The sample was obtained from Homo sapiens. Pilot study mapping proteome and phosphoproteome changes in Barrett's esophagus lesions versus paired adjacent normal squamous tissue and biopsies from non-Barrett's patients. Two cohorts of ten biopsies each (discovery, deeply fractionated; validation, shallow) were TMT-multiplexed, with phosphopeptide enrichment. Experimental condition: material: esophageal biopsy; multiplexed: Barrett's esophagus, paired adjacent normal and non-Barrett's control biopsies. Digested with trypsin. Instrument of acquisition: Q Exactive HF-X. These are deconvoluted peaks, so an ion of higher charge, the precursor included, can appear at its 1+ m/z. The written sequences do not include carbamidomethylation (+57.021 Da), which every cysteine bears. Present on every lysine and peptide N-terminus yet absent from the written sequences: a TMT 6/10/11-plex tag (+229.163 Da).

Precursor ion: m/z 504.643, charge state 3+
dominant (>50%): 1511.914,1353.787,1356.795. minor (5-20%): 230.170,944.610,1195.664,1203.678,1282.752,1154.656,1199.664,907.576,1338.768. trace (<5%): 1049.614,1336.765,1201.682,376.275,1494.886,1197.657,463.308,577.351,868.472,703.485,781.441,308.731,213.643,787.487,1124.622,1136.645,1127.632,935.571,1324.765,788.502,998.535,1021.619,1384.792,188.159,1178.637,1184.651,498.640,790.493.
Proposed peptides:
1. GKSGFNSK, probability 90%
Chemical formula: C59[13C]12H117N14[15N]3O18
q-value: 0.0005
Observed mass: 1510.907 Da
Residues the ladder does not order: G1-K2
Fragment assignments: 1511.914 -> parent, 230.170 -> cleaved tag, 907.576 -> a5, 1049.614 -> b6, 376.275 -> y1, 463.308 -> y2, 577.351 -> y3, 868.472 -> y6, 703.485 -> a3, 781.441 -> y5, 1136.645 -> b7, 935.571 -> b5, 788.502 -> b4, 1021.619 -> a6, 498.640 -> parent-H2O+++